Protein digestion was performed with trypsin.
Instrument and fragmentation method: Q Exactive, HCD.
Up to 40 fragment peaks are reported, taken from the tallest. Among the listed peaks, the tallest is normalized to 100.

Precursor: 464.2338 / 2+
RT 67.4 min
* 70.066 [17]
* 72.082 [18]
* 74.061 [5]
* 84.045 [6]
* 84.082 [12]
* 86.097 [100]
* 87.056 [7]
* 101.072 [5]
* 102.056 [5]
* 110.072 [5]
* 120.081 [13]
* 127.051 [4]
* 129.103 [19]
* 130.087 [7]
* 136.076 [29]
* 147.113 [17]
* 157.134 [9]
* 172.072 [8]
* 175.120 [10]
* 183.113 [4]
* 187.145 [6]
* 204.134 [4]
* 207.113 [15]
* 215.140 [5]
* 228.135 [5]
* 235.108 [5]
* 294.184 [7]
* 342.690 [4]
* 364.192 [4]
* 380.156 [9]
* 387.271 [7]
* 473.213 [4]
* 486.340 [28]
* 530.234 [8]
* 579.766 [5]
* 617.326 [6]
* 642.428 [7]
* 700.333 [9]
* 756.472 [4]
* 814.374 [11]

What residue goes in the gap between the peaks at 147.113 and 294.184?
The separation is 147.071, consistent with phenylalanine (F) at residue mass 147.068.

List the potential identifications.
INNYEFK
ID confidence: 98%

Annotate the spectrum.
147.113 [y1] | 294.184 [y2] | 700.333 [y5] | 814.374 [y6] | 228.135 [b2] | 129.103 [y1-H2O] | 130.087 [y1-NH3] | 84.045 [imm. E-H2O] | 84.082 [imm. K-NH3] | 86.097 [imm. L/I] | 87.056 [imm. N] | 102.056 [imm. E] | 120.081 [imm. F] | 136.076 [imm. Y]

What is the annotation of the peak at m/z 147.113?
Peak m/z 147.113 -> y1: the last residue (K), charge 1+.

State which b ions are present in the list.
b2.